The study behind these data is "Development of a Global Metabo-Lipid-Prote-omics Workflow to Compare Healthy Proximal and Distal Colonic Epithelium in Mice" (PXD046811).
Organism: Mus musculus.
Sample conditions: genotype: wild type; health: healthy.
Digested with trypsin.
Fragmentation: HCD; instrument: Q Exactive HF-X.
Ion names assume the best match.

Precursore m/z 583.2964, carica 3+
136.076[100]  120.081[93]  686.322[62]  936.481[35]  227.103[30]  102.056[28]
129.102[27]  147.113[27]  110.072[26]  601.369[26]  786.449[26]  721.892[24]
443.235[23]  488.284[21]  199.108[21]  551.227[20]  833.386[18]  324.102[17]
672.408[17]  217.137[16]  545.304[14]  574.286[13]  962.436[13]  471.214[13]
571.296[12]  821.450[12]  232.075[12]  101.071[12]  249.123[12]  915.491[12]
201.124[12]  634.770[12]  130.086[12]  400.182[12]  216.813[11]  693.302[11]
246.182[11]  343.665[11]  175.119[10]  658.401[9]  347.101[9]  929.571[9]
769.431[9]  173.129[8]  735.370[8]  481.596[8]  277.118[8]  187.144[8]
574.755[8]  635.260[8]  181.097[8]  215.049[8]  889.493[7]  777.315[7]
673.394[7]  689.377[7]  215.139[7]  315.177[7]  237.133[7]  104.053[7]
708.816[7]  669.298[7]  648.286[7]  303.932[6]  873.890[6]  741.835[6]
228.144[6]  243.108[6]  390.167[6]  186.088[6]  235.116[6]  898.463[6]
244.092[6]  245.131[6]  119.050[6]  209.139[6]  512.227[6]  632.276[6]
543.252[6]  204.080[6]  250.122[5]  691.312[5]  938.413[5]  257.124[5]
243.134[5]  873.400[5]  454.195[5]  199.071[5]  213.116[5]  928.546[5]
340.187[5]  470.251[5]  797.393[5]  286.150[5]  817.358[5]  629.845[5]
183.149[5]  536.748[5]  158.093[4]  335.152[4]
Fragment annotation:
y1 +K: 147.113
y2 +V: 246.182
y4 +NQ: 488.284
y5 +L: 601.369
y6 +A: 672.408
y7 +N: 786.449
y8 +E: 915.491
b2 +RA: 228.144
b3 +S: 315.177
b3^2: 158.093
b4 +Q: 443.235
b5 +Q: 571.296
b5^2: 286.150
b6 +D: 686.322
b6^2: 343.665
b7 +F: 833.386
b8 +E: 962.436
y1-H2O: 129.102
y1-NH3: 130.086
y8-NH3: 898.463
b4-H2O^2: 213.116
b6-NH3: 669.298
b6-NH3^2: 335.152
immonium Q: 101.071
immonium E: 102.056
immonium F: 120.081
Interpretation: RASQQDFENALNQVK, firm
Elemental formula: C73H118N24O26 | Error: +1.4 ppm | Observed mass: 1746.867 Da | Order not fixed by the main ion series: R1-A2, N12-Q13